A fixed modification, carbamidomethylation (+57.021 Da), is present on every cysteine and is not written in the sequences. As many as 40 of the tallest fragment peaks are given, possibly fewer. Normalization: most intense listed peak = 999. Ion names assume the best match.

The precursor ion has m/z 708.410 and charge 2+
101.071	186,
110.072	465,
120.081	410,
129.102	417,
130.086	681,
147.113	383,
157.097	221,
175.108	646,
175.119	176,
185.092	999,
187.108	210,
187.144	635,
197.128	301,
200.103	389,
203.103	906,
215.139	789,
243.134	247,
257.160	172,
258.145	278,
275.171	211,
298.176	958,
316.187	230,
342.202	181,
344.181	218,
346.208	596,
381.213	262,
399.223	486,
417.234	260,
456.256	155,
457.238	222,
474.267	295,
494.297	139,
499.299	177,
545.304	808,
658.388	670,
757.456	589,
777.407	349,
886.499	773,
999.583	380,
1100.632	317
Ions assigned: 147.113 [y1], 275.171 [y2], 346.208 [y3], 474.267 [y4], 545.304 [y5], 658.388 [y6], 757.456 [y7], 886.499 [y8], 999.583 [y9], 1100.632 [y10], 203.103 [b2], 316.187 [b3], 417.234 [b4], 129.102 [y1-H2O], 130.086 [y1-NH3], 257.160 [y2-H2O], 258.145 [y2-NH3], 456.256 [y4-H2O], 457.238 [y4-NH3], 185.092 [b2-H2O], 298.176 [b3-H2O], 399.223 [b4-H2O], 175.108 [a2], 187.144 [internal TL-CO], 197.128 [internal TL-H2O], 200.103 [internal AQ], 215.139 [internal TL], 243.134 [internal LE], 342.202 [internal LEV], 344.181 [internal TLE], 101.071 [Q immonium]
Best hit: TTLTLEVIAQAQK
Certainty: almost certain
Chemical formula: C62H110N16O21
Monoisotopic mass: 1414.8031 Da
Intensity explained: 86%

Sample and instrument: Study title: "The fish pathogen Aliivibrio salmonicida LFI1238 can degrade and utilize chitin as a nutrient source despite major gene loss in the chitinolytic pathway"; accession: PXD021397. The sample material stems from Aliivibrio salmonicida LFI1238. Experimental condition: strain: LFI1238; medium: minimal medium with 1% beta-chitin as sole carbon source; time: mid-exponential phase. Peptides were generated by digestion with trypsin. Setup: Q Exactive, HCD.